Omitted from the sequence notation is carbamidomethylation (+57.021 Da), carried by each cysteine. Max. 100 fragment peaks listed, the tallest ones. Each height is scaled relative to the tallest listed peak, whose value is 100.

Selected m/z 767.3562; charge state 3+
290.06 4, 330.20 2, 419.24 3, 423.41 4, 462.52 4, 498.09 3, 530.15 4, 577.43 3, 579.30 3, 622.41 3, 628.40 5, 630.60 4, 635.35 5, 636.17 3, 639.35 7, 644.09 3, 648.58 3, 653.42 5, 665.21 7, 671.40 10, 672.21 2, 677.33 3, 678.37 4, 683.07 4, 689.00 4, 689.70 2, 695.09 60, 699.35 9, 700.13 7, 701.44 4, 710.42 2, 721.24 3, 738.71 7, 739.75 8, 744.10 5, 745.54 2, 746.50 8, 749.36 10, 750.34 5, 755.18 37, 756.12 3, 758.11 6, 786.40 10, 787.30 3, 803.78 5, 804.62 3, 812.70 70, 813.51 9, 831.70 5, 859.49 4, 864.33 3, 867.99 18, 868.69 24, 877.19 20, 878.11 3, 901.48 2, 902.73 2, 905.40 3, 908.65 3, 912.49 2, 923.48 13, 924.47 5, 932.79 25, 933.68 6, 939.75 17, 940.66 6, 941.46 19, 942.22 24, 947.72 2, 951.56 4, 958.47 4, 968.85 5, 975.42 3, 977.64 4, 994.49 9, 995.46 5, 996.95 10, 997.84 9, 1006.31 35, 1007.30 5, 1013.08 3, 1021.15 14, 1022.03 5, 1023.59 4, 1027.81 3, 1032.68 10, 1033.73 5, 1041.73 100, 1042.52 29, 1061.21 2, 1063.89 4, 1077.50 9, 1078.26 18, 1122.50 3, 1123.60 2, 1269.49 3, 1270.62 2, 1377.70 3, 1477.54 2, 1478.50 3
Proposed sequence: SMAEEEPEKFQAHFSEYLK 99%
Elemental formula: C103H150N24O34S
Calculated monoisotopic mass: 2299.0467 Da
Error: +0.0 ppm
Matched intensity: 57%
Cleavages seen: 15 of 18
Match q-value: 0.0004
Residues the ladder does not order: S1-M2, P7-E8, S15-E16
Ions assigned: {"1041.73": "y17 2+", "812.70": "y13 2+", "695.09": "y17 3+", "1006.31": "y16 2+", "932.79": "y15-H2O 2+ or y15-NH3 2+", "877.19": "y14 2+", "941.46": "y15 2+", "867.99": "y14-H2O 2+", "939.75": "b16 2+", "1021.15": "b17 2+", "923.48": "y7", "1032.68": "y17-H2O 2+", "996.95": "y16-H2O 2+", "671.40": "y16 3+", "786.40": "y6", "699.35": "y11 2+", "994.49": "y8", "1077.50": "b18 2+", "639.35": "y5", "995.46": "y8 M+1", "635.35": "y10 2+", "924.47": "y7 M+1", "530.15": "b5-H2O", "290.06": "b3", "787.30": "y6 M+1", "1269.49": "y10", "1122.50": "y9", "419.24": "b4", "1377.70": "b12", "905.40": "y7-H2O", "677.33": "b6", "1123.60": "y9 M+1", "1270.62": "y10 M+1"}

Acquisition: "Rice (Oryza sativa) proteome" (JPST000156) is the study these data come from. Source species: Oryza sativa. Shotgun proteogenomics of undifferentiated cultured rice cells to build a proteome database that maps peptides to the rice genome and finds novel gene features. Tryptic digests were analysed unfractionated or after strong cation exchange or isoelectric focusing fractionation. Sample details: material: undifferentiated cultured cells; extract: tryptic digest. Proteins were subjected to digestion with trypsin. Run on LTQ Orbitrap. Expect fragment mass errors of up to 0.5 m/z.